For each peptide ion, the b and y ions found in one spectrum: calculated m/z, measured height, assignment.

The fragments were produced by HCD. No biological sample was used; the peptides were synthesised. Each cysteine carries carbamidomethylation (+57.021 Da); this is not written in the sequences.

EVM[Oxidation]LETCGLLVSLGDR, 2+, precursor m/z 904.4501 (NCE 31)
175.119 Th, 31.1 (y1)
229.118 Th, 12.2 (b2)
290.146 Th, 4.1 (y2)
347.167 Th, 28.4 (y3)
376.154 Th, 45.9 (b3)
460.251 Th, 13.5 (y4)
489.238 Th, 12.2 (b4)
547.283 Th, 91.9 (y5)
618.280 Th, 4.1 (b5)
646.352 Th, 48.7 (y6)
759.436 Th, 55.4 (y7)
872.520 Th, 10.8 (y8)
929.541 Th, 47.3 (y9)
1049.464 Th, 2.7 (b9)
1089.572 Th, 52.7 (y10)
1190.620 Th, 100.0 (y11)
1319.662 Th, 48.7 (y12)
1432.746 Th, 21.6 (y13)

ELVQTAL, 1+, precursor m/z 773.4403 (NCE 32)
132.102 Th, 10.0 (y1)
203.139 Th, 14.0 (y2)
243.134 Th, 100.0 (b2)
304.187 Th, 11.0 (y3)
342.202 Th, 27.0 (b3)
432.245 Th, 15.0 (y4)
470.261 Th, 13.0 (b4)
571.309 Th, 15.0 (b5)
642.346 Th, 6.0 (b6)

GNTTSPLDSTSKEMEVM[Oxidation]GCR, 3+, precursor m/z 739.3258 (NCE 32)
172.072 Th, 26.0 (b2)
175.119 Th, 3.0 (y1)
273.119 Th, 16.0 (b3)
392.171 Th, 12.0 (y3)
539.206 Th, 11.0 (y4)
638.275 Th, 11.0 (y5)
715.807 Th, 14.0 (y12^2)
767.317 Th, 12.0 (y6)
773.321 Th, 23.0 (y13^2)
829.863 Th, 14.0 (y14^2)
878.389 Th, 100.0 (y15^2)
898.358 Th, 17.0 (y7)
912.903 Th, 8.0 (b17^2)
921.905 Th, 55.0 (y16^2)
972.429 Th, 22.0 (y17^2)
1022.953 Th, 11.0 (y18^2)
1027.401 Th, 15.0 (y8)
1155.495 Th, 3.0 (y9)
1343.575 Th, 3.0 (y11)
1545.634 Th, 3.0 (y13)

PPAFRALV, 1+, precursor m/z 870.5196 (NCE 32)
195.113 Th, 11.0 (b2)
266.150 Th, 27.0 (b3)
413.218 Th, 29.0 (b4)
458.309 Th, 21.0 (y4)
569.319 Th, 100.0 (b5)
605.377 Th, 14.0 (y5)
640.357 Th, 32.0 (b6)
676.414 Th, 17.0 (y6)
753.441 Th, 51.0 (b7)
773.467 Th, 33.0 (y7)

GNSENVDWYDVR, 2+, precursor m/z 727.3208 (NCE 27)
172.072 Th, 14.0 (b2)
175.119 Th, 12.0 (y1)
259.104 Th, 11.0 (b3)
274.187 Th, 41.0 (y2)
388.146 Th, 4.0 (b4)
389.214 Th, 18.0 (y3)
502.189 Th, 3.0 (b5)
552.278 Th, 26.0 (y4)
601.258 Th, 9.0 (b6)
641.789 Th, 2.0 (y10^2)
716.285 Th, 2.0 (b7)
738.357 Th, 36.0 (y5)
853.384 Th, 100.0 (y6)
902.364 Th, 3.0 (b8)
952.452 Th, 28.0 (y7)
1066.495 Th, 43.0 (y8)
1195.538 Th, 11.0 (y9)
1282.570 Th, 10.0 (y10)

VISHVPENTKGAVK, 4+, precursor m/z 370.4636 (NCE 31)
147.113 Th, 34.0 (y1)
213.160 Th, 5.0 (b2)
219.129 Th, 4.0 (b4^2)
246.181 Th, 10.0 (y2)
251.671 Th, 2.0 (y5^2)
302.195 Th, 4.0 (y6^2)
315.178 Th, 4.0 (y9^3)
317.218 Th, 3.0 (y3)
359.216 Th, 5.0 (y7^2)
374.240 Th, 36.0 (y4)
388.212 Th, 2.0 (b11^3)
393.888 Th, 26.0 (y11^3)
422.898 Th, 28.0 (y12^3)
423.738 Th, 4.0 (y8^2)
437.251 Th, 26.0 (b4)
460.593 Th, 7.0 (y13^3)
472.264 Th, 100.0 (y9^2)
502.335 Th, 13.0 (y5)
521.798 Th, 18.0 (y10^2)
536.319 Th, 3.0 (b5)
590.328 Th, 2.0 (y11^2)
603.382 Th, 10.0 (y6)
633.844 Th, 3.0 (y12^2)
717.425 Th, 16.0 (y7)
846.468 Th, 14.0 (y8)
943.521 Th, 20.0 (y9)
1042.589 Th, 2.0 (y10)

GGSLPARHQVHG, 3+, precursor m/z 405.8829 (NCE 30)
115.050 Th, 7.0 (b2)
202.082 Th, 11.0 (b3)
213.098 Th, 34.0 (y2)
312.167 Th, 4.0 (y3)
402.715 Th, 7.0 (y7^2)
451.241 Th, 100.0 (y8^2)
507.783 Th, 9.0 (y9^2)
551.299 Th, 8.0 (y10^2)
577.284 Th, 1.0 (y5)
579.810 Th, 1.0 (y11^2)
804.422 Th, 2.0 (y7)
901.475 Th, 4.0 (y8)